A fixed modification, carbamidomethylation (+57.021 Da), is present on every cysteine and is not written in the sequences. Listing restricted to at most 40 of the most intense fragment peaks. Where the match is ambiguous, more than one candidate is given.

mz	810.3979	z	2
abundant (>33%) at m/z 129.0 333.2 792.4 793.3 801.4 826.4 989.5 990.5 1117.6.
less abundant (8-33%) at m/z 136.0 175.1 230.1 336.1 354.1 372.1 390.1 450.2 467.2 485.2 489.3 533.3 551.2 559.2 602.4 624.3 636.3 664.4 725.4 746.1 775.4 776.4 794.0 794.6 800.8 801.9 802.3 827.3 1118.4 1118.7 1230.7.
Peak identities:
- y1, 175.1
- y6, 624.3
- y7, 725.4
- y8, 826.4
- y9, 989.5
- y10, 1117.6
- y10++, 559.2
- y11, 1230.7
- b5, 390.1
- b13++, 636.3
- b5-H2O, 372.1
- b6-H2O, 485.2
- b8-H2O, 776.4
- prec-H2O++, 801.4
- immonium Y, 136.0
- y8 iso1, 827.3
- y9 iso1, 990.5
- y10 iso1, 1118.4
Suggested sequence: GGSSTIKYTTTSSSSR
Certainty: 0.99
Modified residues: none; Molecular formula: C65H110N20O28; Monoisotopic mass: 1618.7798 Da; Error: +0.9 ppm; Intensity explained: 49%; Observed mass: 1618.781 Da; Cleavage: one end was not made by the enzyme

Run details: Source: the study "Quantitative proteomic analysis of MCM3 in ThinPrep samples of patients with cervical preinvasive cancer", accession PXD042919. Species of origin: Homo sapiens. The sample: material: cervical cytology cells (ThinPrep liquid-based sample); method: Orbitrap Fusion Lumos, DDA. The digesting enzyme was trypsin. The fragment scans are low resolution (about ±0.5 m/z).